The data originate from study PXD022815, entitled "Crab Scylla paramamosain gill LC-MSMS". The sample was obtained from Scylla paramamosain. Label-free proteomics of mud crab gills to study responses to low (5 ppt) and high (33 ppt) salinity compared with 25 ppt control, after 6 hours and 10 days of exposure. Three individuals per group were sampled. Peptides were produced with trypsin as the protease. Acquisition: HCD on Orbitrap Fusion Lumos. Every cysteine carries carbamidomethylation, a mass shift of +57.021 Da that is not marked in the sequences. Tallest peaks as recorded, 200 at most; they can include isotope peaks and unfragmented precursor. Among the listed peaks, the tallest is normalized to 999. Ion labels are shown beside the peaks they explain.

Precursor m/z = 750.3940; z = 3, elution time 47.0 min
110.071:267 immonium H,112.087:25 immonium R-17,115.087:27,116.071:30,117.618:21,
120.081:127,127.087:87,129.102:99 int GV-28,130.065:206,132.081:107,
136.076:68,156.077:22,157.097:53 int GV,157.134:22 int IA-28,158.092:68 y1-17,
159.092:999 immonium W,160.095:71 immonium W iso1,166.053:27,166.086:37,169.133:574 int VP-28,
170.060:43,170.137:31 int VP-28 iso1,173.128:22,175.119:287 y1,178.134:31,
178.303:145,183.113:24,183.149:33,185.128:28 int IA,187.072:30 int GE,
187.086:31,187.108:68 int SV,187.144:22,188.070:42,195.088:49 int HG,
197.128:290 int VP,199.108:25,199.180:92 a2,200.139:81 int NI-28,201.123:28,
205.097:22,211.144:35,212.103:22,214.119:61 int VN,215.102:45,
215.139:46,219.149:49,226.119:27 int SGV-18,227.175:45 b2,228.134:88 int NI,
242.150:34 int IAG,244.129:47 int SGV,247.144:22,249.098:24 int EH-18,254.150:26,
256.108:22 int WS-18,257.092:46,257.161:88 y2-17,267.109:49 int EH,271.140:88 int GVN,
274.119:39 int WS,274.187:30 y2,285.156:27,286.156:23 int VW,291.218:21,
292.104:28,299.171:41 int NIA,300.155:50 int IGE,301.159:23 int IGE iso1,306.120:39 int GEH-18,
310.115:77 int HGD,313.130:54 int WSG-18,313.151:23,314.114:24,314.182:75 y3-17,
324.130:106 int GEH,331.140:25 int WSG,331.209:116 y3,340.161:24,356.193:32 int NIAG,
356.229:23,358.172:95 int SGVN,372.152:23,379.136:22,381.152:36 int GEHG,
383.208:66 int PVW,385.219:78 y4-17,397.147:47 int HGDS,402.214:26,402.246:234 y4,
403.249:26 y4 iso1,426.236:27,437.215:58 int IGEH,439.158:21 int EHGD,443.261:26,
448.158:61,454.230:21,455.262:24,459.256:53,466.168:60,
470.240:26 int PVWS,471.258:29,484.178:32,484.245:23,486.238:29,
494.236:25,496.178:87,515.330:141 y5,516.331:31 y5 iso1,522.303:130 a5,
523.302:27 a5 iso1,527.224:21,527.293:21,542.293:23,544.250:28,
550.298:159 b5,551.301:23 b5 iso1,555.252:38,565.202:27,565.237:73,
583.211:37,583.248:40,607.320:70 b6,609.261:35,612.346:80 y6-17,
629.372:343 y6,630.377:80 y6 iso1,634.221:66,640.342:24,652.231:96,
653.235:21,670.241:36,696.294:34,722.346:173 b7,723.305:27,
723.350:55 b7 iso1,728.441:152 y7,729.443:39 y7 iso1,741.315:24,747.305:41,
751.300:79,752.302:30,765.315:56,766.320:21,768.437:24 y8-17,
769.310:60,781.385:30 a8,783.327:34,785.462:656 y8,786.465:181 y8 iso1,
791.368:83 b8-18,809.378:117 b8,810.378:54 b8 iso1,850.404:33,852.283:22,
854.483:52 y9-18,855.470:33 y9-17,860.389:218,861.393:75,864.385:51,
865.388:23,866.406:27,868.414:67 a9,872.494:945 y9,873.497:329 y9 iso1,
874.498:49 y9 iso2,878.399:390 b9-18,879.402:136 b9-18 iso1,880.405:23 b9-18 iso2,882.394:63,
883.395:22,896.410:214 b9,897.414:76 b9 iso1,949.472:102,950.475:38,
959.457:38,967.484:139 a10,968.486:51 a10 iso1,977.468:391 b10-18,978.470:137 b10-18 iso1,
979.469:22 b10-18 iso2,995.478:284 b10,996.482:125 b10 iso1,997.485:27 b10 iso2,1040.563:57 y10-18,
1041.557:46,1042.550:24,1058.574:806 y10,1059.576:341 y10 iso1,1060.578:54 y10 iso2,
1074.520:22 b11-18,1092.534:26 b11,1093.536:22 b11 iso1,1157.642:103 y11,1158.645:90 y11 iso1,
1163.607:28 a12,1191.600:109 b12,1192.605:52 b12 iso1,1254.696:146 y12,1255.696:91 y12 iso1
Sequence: IIGEHGDSSVPVWSGVNIAGVR
Conf.: 99%
Alternatives: none close
Elemental formula: C99H157N29O31; Error: +0.1 ppm; Backbone bonds with an ion: 18 of 21; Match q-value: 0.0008; Observed mass: 2248.160 Da; Specificity: one end was not made by the enzyme; Order not shown by the fragments: G3-H5